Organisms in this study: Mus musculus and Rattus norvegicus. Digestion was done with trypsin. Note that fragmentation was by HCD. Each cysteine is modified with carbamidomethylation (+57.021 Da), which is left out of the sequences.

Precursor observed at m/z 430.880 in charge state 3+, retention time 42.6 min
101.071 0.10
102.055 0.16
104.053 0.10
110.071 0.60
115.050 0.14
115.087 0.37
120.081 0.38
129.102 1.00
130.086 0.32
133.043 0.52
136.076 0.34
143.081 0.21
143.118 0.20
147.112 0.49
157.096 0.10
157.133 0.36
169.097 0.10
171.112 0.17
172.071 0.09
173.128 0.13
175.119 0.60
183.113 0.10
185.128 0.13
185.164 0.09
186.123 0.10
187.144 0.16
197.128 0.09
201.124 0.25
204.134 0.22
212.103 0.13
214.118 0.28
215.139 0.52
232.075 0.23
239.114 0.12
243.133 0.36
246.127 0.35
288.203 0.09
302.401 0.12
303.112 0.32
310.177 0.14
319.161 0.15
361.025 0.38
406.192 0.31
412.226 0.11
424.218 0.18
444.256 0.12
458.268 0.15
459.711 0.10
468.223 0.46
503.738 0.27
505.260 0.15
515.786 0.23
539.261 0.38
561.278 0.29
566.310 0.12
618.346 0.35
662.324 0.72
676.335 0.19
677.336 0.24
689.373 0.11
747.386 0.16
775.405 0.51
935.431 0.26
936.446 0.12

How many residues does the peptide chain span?
Number of residues: 12.

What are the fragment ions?
147.112 y1; 310.177 y2; 424.218 y3; 561.278 y4; 662.324 y5; 775.405 y6; 935.431 y7; 468.223 y7^2+; 503.738 y8^2+; 539.261 y9^2+; 115.050 b2; 214.118 b3; 129.102 y1-18; 130.086 y1-17; 459.711 y7-17^2+; 186.123 a3; 303.112 int. AAC; 110.071 imm(H); 133.043 imm(C(cam)); 136.076 imm(Y); 936.446 y7 13C

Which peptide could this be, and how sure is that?
GGVAACITHNYK
Probability: 99%

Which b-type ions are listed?
b2 and b3.

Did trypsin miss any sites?
Zero.